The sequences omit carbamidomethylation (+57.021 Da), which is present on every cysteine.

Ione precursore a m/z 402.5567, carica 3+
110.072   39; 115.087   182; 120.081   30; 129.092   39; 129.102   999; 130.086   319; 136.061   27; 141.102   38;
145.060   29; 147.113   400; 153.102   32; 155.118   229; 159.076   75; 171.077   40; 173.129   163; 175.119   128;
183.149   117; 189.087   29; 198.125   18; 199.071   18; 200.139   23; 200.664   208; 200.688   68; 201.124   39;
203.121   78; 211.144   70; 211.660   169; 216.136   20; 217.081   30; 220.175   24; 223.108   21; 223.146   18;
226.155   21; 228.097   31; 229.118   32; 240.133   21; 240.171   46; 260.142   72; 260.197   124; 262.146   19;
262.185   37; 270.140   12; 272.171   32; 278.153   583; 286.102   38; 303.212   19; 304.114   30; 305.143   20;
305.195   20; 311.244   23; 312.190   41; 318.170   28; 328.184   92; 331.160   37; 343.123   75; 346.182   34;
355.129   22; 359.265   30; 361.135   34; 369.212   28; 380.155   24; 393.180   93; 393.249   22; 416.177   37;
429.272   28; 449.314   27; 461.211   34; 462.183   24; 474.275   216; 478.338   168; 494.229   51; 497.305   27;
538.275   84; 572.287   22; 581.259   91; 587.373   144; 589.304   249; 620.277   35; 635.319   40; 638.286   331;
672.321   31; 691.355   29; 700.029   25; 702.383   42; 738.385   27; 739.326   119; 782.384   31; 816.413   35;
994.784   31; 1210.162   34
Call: KKPLTGSTDMK (0.99)
PTMs: none; Elemental formula: C51H92N14O17S; Calculated monoisotopic mass: 1204.6486 Da; Cleavages seen: 8 of 10; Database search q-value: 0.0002; Precursor neutral mass: 1204.648 Da; Residues the ladder does not order: P3-L4
Peak assignments: 129.102 (b2^2+), 278.153 (y2), 147.113 (y1), 638.286 (y6), 130.086 (y1-NH3), 739.326 (y7), 183.149 (int(PL-CO)), 393.180 (y3), 581.259 (y5), 159.076 (int(TG)), 260.142 (y2-H2O), 211.144 (int(PL)), 494.229 (y4), 240.171 (b2-NH3), 312.190 (int(PLT)), 171.077 (int(ST-H2O)), 286.102 (int(STD-H2O)), 361.135 (int(GSTD)), 217.081 (int(TD)), 304.114 (int(STD)), 145.060 (int(GS)), 189.087 (int(ST)), 369.212 (int(PLTG)), 226.155 (int(KP)), 199.071 (int(TD-H2O))

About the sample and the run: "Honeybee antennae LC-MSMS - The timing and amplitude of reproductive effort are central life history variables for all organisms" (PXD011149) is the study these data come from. In terms of species, the sample is from Apis mellifera. The study asks why honey bees selected for royal jelly production raise far more queens, focusing on sensory differences in nurse bees. Antennal proteomes of nurse bees from unselected Italian bees and royal jelly bees (3 colonies each) were compared by label-free quantification. The sample was digested using trypsin. Instrument used: Q Exactive.